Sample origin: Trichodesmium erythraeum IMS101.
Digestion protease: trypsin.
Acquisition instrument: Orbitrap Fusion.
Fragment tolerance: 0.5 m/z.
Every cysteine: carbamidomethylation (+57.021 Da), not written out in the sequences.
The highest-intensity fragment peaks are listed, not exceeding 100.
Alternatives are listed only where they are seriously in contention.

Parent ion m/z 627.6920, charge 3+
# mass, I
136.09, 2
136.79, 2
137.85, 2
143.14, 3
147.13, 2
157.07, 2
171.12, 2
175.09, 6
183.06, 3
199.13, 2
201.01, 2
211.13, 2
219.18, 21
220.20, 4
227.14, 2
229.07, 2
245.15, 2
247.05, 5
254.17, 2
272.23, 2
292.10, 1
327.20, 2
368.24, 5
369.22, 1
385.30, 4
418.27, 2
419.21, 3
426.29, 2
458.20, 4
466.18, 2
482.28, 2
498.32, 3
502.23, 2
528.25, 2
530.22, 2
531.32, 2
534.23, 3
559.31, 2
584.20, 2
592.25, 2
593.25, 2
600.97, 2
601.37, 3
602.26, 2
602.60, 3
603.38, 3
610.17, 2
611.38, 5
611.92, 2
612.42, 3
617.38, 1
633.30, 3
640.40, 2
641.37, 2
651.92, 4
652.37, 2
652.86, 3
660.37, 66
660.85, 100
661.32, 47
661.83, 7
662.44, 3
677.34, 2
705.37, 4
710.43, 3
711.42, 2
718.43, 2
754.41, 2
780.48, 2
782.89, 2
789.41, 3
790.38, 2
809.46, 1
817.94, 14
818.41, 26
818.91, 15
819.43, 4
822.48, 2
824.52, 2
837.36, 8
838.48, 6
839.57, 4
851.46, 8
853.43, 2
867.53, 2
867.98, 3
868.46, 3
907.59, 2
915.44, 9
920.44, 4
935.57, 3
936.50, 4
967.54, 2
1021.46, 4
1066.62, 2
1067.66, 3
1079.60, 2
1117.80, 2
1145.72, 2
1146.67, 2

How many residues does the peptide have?
Peptide length = 16 residues.

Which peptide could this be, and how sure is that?
* FVAEDPRVEQVLLPLR | 99%

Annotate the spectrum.
ion	m/z
y1	175.09
a2	219.18
b2-H2O	229.07
b2	247.05
y3-NH3	368.24
y3-NH3 M+1	369.22
y3	385.30
y4	498.32
y5	611.38
y11^2+	660.85
y6	710.43
y14^2+	818.41
y15^2+	867.53
y9	1066.62